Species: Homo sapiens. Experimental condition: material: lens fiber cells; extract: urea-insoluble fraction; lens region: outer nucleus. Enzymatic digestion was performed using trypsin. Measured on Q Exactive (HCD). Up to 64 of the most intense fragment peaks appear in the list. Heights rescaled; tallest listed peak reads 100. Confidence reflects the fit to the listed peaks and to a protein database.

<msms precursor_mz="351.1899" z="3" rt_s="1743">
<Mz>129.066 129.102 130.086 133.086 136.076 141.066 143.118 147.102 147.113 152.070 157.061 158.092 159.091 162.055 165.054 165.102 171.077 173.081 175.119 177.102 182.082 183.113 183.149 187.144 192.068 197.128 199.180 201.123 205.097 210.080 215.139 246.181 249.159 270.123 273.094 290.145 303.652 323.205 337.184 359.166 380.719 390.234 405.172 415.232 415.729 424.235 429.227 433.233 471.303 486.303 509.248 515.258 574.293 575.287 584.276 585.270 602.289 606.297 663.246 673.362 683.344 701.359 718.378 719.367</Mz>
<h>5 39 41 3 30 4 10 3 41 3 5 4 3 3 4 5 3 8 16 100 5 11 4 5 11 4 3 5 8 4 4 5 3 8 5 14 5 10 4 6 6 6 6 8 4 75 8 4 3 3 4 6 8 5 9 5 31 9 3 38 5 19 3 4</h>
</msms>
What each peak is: 177.102 a2, 424.235 y8^2, 130.086 y1-NH3, 147.113 y1, 129.102 y1-H2O, 323.205 y6^2, 205.097 b2, 415.232 y8-H2O^2, 380.719 y7^2, 390.234 y4, 359.166 int SDR, 246.181 y2
Rank 1: GFSDRVGSVK
Confidence in the match: very high, 99%
Modifications: none; Elemental formula: C45H74N14O15; Monoisotopic mass: 1050.5458 Da; Precursor error: +2.0 ppm; Matched intensity: 47%; Bonds covered: 6 of 9; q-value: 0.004; Source protein: Beta-crystallin B1 (CRYBB1, P53674); Taxon: Homo sapiens; Precursor neutral mass: 1050.548 Da; Termini: one end was not made by the enzyme; Order not shown by the fragments: G1-F2, R5-V6, G7-S8